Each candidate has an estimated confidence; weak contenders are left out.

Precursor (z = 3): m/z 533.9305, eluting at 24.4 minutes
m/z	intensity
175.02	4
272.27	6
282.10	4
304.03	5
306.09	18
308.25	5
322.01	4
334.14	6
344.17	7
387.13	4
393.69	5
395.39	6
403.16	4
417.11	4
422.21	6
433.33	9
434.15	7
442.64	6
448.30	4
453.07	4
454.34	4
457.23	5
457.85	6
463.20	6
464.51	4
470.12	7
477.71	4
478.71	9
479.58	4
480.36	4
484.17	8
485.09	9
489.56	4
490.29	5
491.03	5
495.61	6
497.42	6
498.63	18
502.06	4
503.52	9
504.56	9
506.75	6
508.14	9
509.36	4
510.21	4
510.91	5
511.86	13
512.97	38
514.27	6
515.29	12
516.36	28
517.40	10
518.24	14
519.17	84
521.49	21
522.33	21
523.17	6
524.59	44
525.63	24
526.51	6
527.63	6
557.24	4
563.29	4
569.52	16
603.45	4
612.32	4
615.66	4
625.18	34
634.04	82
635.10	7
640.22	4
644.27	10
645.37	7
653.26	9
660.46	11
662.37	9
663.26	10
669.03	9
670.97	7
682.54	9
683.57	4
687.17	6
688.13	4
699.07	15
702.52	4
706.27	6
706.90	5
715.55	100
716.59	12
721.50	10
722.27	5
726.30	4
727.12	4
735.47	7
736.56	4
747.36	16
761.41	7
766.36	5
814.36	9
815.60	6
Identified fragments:
306.09  a(2)
334.14  b(2)
463.20  b(3)
478.71  b(8)++
522.33  b(9)++ or a(4)
557.24  y(5)
569.52  y(11)++
634.04  y(12)++
644.27  y(6)
699.07  b(12)++
715.55  y(13)++
814.36  y(8)
Match: [Carbamidomethyl]-IYESHVGISSHEGK 75%; alternatively something else 25%
Neutral mass: 1598.770 Da

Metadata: The biological source of the sample is Mus musculus. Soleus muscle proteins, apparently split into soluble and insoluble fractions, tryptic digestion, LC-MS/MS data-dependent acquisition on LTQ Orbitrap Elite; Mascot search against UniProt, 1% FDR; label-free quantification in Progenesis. Digestion enzyme: trypsin. Recorded with CID fragmentation (instrument: LTQ Orbitrap Elite). Fragment masses are of low resolution, good to about 0.5 m/z.